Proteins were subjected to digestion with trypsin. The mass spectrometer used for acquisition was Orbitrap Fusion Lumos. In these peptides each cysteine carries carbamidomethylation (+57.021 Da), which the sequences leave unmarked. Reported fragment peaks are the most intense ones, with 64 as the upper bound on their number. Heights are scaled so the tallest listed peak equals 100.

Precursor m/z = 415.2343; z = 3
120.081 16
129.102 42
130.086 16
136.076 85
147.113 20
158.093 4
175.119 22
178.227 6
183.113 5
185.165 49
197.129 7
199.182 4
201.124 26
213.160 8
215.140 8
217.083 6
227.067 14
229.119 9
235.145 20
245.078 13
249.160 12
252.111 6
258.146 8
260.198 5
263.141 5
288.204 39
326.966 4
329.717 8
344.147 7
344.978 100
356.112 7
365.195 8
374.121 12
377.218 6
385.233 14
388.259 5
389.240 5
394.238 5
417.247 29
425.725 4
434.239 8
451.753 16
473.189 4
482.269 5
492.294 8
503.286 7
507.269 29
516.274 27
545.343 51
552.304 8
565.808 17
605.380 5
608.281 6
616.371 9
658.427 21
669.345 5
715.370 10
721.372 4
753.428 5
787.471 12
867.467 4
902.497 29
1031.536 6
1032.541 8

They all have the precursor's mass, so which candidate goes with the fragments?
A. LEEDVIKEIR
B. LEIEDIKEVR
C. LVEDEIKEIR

Answer: C
Totals of matched b and y ions: 7 for A, 2 for B and 14 for C.

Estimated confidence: confident
Identified fragments:
| m/z | ion |
|---|---|
| 175.119 | y1+ |
| 288.204 | y2+ |
| 417.247 | y3+ |
| 545.343 | y4+ |
| 658.427 | y5+ |
| 329.717 | y5++ |
| 787.471 | y6+ |
| 394.238 | y6++ |
| 902.497 | y7+ |
| 451.753 | y7++ |
| 1031.536 | y8+ |
| 516.274 | y8++ |
| 565.808 | y9++ |
| 213.160 | b2+ |
| 158.093 | y1-NH3+ |
| 385.233 | y6-H2O++ |
| 507.269 | y8-H2O++ |
| 185.165 | a2+ |
| 344.147 | VED internal |
| 356.112 | EDE-H2O internal |
| 374.121 | EDE internal |
| 473.189 | VEDE internal |